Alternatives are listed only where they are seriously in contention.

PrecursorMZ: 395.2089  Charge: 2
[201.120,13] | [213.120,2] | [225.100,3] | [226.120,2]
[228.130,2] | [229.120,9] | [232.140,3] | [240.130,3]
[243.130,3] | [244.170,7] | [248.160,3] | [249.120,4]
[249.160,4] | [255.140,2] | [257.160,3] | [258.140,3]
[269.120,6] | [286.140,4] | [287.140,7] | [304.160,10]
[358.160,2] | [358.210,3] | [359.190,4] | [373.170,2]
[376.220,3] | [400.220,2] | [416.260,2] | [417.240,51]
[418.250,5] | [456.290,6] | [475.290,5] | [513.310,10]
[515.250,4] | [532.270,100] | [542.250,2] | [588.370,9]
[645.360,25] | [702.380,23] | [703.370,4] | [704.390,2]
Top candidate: SGLDLER
Probability correct: 99%
Other possibilities: none found
Elemental formula: C32H56N10O13 | Intensity explained: 66% | Bonds covered: 5 of 6 | Termini: one end was not made by the enzyme | Order not fixed by the main ion series: E6-R7
Fragment ions: 532.270: y4+, 417.240: y3+, 645.360: y5+, 702.380: y6+, 304.160: y2+, 287.140: y2-NH3+, 286.140: int(GLD), 515.250: y4-NH3+, 258.140: b3+, 240.130: b3-H2O+, 358.160: int(DLE), 400.220: y3-NH3+, 373.170: b4+

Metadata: Species of origin: Rattus norvegicus. The proteins underwent trypsin digestion. Spectra were acquired on Q Exactive HF-X.